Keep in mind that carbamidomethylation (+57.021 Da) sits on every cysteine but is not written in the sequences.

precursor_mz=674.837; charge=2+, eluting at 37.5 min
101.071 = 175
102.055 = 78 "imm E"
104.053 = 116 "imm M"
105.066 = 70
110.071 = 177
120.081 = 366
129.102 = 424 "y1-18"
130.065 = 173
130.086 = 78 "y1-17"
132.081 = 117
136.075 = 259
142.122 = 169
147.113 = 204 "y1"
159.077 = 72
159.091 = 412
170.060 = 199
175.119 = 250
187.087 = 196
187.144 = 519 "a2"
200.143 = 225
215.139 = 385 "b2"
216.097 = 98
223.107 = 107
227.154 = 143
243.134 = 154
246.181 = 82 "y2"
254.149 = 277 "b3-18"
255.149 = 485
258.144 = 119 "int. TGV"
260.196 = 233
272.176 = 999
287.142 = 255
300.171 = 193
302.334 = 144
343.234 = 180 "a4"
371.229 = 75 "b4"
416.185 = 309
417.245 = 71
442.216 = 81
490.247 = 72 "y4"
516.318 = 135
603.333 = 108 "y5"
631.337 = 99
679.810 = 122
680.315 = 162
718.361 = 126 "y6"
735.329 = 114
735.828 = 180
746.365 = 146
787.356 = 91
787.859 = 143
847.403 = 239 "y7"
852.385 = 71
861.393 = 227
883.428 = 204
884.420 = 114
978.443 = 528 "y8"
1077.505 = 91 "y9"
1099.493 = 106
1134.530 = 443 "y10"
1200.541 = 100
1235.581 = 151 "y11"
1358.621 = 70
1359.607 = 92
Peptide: ITGVMEDLDEVK
Estimated confidence: 99%
Next best: none in contention
Modified residues: none
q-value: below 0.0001
Source protein: Protein 21.1 (QR46_3828, A0A132NQA0)
Protein positions: 228-239
Taxon: Giardia duodenalis
Neutral mass: 1347.659 Da
Likely also present: WIFSQGTTSEHDDVIER, 3+, precursor 673.98. Ions: y1 (175.119), b2 (300.171), y3 (417.245), y5 (631.337), y6 (746.365), y7 (883.428), y9 (1099.493), y10 (1200.541), y12 (1358.621)

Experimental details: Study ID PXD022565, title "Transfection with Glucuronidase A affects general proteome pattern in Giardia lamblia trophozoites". The material is from Giardia duodenalis assemblage B. Enzyme used for proteolysis: trypsin. Mass spectrometer: Q Exactive HF. Fragmentation method: HCD.